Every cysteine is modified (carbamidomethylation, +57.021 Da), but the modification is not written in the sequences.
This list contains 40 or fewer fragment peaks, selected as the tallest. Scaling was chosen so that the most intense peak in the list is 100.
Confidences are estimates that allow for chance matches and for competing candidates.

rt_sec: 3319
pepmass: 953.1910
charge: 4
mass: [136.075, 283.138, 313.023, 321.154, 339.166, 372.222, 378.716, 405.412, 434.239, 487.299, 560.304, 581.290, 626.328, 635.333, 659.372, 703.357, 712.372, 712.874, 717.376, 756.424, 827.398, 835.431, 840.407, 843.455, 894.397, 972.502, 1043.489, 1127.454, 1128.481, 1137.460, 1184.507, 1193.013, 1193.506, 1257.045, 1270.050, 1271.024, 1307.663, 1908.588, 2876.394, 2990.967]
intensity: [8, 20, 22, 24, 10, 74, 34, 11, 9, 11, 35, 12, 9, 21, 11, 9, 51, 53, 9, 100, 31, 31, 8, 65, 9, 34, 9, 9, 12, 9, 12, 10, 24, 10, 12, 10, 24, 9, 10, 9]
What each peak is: 372.222 (y4); 560.304 (y6 +ST); 659.372 (y7 +V); 756.424 (y8 +P); 378.716 (y8++); 843.455 (y9 +S); 972.502 (y10 +E); 635.333 (y13++ +PSL); 712.372 (y15++ +PG); 1128.481 (b20++); 1271.024 (b23++ +MPG); 626.328 (y13-H2O++); 283.138 (int(PGQ)); 339.166 (int(PGPS)); 581.290 (int(PGPSLE)); 712.874 (y15++ isotope)
Putative peptide: [+42.0106]-THLCDVEIPGQGPMCESNSTMPGPSLESPVSTPAGK
Certainty: probable, 90%
PTMs: acetylation on the N-terminus | Chemical formula: C158H253N43O58S4 | Source protein: Deaminated glutathione amidase (NIT1, Q86X76) | Residues: 162-197 | Organism: Homo sapiens | Precursor neutral mass: 3808.735 Da | Stretches of unproven order: T1-T20, P22-G23, P24-L26, S31-T32, P33-K36

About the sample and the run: The sample originates from Homo sapiens. The digestion used trypsin. Precursor fragmentation: HCD.